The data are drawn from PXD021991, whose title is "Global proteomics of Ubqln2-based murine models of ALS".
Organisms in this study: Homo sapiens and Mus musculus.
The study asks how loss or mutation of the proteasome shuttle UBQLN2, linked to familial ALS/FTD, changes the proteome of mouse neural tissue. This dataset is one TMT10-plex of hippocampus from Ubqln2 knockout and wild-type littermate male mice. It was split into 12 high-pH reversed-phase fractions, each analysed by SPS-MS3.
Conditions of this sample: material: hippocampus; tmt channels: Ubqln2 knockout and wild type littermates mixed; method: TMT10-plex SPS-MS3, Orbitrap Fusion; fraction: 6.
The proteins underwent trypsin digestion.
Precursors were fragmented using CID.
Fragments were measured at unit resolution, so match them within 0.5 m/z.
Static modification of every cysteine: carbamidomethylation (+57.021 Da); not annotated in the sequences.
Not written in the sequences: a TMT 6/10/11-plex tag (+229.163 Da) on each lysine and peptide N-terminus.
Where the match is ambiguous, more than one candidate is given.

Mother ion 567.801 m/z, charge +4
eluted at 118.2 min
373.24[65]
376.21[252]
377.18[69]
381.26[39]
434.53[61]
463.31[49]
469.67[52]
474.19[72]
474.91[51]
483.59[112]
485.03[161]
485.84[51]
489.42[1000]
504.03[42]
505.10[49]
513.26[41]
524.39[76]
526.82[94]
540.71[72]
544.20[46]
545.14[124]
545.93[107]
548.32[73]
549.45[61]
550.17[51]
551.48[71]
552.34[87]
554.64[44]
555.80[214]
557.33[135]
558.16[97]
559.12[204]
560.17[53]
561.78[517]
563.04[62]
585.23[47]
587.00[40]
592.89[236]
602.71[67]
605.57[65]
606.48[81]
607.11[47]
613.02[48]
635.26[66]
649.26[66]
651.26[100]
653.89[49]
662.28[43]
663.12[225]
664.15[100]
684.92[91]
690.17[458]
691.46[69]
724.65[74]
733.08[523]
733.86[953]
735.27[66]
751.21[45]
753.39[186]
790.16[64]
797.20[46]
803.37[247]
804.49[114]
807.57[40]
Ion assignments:
- 376.21: y(1)
- 377.18: y(1)+i
- 463.31: y(2)
- 489.42: y(11)(3+)
- 559.12: b(3)
- 592.89: y(8)(2+)
- 635.26: y(4)
- 684.92: y(10)(2+) or b(10)(2+)
- 690.17: b(4)
- 733.86: y(11)(2+)
- 753.39: b(11)(2+)
- 803.37: b(5)
- 804.49: b(5)+i
Call: DDVMLPALHFHQGDSK
Chance of being right: 99%
PTMs: only the fixed ones; Molecular formula: C95[13C]8H160N24[15N]2O29S; Explained intensity: 46%; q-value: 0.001; Observed mass: 2267.175 Da